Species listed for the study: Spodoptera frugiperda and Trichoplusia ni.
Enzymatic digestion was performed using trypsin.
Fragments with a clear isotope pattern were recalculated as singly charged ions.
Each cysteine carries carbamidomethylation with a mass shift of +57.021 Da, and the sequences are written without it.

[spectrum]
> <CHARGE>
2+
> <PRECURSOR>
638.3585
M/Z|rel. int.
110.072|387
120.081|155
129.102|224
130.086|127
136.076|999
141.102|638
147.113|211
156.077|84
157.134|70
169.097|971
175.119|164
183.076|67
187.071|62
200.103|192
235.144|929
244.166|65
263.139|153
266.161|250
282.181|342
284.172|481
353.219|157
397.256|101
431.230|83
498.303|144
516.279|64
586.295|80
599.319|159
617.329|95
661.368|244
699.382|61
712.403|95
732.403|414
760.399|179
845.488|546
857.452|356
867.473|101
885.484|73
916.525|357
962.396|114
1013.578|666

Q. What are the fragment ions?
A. 147.113: y1; 284.172: y2; 397.256: y3; 498.303: y4; 661.368: y5; 732.403: y6; 845.488: y7; 916.525: y8; 1013.578: y9; 263.139: b2; 431.230: b4; 129.102: y1-H2O; 130.086: y1-NH3; 266.161: y2-H2O; 760.399: b7-H2O; 235.144: a2; 141.102: internal PA-CO; 169.097: internal PA; 282.181: internal PAL; 353.219: internal PALA; 516.279: internal PALAY; 617.329: internal PALAYT; 110.072: imm. H; 136.076: imm. Y

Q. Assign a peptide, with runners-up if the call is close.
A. YVPALAYTIHK
Confidence in the match: high, 99%

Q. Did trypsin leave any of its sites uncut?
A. No, none.